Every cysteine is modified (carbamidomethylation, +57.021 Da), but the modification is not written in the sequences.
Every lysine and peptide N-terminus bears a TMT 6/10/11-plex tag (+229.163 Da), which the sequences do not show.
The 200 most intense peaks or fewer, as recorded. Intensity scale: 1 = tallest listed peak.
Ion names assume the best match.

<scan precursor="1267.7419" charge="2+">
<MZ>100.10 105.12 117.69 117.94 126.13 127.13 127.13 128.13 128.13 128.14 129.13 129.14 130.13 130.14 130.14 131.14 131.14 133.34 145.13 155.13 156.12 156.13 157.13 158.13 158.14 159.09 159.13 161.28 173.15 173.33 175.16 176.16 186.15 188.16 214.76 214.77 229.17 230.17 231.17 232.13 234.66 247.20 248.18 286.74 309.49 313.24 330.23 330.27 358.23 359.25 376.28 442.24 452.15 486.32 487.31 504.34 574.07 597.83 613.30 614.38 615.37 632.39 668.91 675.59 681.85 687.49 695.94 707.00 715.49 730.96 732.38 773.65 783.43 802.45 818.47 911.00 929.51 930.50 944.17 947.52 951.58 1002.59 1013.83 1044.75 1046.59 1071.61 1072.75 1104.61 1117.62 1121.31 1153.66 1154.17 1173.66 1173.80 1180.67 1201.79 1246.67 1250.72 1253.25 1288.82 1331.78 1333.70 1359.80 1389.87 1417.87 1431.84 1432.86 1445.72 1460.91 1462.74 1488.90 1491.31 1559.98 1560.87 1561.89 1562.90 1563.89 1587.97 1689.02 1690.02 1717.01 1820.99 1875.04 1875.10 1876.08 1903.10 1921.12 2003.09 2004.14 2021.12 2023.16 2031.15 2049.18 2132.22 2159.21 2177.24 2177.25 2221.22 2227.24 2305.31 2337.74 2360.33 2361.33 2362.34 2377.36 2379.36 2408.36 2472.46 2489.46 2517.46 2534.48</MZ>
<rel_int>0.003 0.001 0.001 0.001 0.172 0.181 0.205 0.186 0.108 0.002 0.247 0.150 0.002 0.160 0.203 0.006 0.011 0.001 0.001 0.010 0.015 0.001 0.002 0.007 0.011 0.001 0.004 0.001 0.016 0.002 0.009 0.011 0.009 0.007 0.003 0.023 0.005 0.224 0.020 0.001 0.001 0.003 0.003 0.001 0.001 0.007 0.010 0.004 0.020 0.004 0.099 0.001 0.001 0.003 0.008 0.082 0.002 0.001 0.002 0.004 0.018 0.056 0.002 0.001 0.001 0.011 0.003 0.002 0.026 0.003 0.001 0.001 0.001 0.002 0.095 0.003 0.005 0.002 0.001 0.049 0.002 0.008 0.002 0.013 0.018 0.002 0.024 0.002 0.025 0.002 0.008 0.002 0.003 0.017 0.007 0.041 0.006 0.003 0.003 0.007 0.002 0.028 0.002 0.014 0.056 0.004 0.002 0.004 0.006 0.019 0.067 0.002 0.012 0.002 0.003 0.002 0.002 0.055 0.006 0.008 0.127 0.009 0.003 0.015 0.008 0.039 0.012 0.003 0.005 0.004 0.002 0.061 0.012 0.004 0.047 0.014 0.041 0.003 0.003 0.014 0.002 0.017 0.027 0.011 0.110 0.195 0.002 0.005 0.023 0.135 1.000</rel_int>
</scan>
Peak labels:
m/z 126.13: reporter
m/z 127.13: reporter
m/z 127.13: reporter
m/z 128.13: reporter
m/z 128.13: reporter
m/z 128.14: reporter
m/z 129.13: reporter
m/z 129.14: reporter
m/z 130.13: reporter
m/z 130.14: reporter
m/z 130.14: reporter
m/z 131.14: reporter
m/z 131.14: reporter
m/z 159.09: immonium W
m/z 230.17: intact tag
m/z 231.17: intact tag M+1
m/z 330.23: a1
m/z 358.23: b1
m/z 359.25: y1-NH3
m/z 376.28: y1
m/z 486.32: y2-H2O
m/z 487.31: y2-NH3
m/z 504.34: y2
m/z 614.38: y3-H2O
m/z 615.37: y3-NH3
m/z 632.39: y3
m/z 687.49: a2
m/z 715.49: b2
m/z 818.47: y4
m/z 929.51: y5-H2O
m/z 930.50: y5-NH3
m/z 947.52: y5
m/z 1044.75: a3
m/z 1046.59: y6
m/z 1072.75: b3
m/z 1117.62: y7
m/z 1173.80: a4
m/z 1201.79: b4
m/z 1246.67: y8
m/z 1288.82: b5
m/z 1333.70: y9
m/z 1389.87: a6
m/z 1417.87: b6
m/z 1445.72: y10-NH3
m/z 1460.91: a7
m/z 1462.74: y10
m/z 1488.90: b7
m/z 1559.98: a8
m/z 1587.97: b8
m/z 1689.02: a9
m/z 1690.02: a9 M+1
m/z 1717.01: b9
m/z 1875.10: a10
m/z 1903.10: b10
m/z 2031.15: b11
m/z 2159.21: b12
m/z 2177.25: y12
m/z 2534.48: prec
Top hit: QKKESEAVEWQQK
Probability correct: 0.99
Mass error: +0.7 ppm | Share of listed intensity explained: 82% | Backbone bonds with an ion: 12 of 12 | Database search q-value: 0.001 | Protein match: Moesin (MSN, P26038) | Residues: 436-448 | Measured neutral mass: 2533.469 Da | Order not shown by the fragments: none

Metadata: The sample originates from Homo sapiens. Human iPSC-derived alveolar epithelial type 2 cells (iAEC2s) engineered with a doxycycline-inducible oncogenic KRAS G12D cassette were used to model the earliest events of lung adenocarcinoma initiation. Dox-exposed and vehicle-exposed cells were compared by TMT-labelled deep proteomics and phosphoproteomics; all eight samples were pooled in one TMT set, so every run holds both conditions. Sample conditions: strain: iPSC line with NKX2-1 GFP and SFTPC tdTomato reporters; material: iPSC-derived alveolar epithelial type 2 cells; genotype: doxycycline-inducible KRAS G12D in AAVS1; extract: whole proteome; tmt mix: doxycycline vs vehicle. Proteolysis: trypsin. Instrument used: Q Exactive HF-X. These are deconvoluted peaks, so an ion of higher charge, the precursor included, can appear at its 1+ m/z.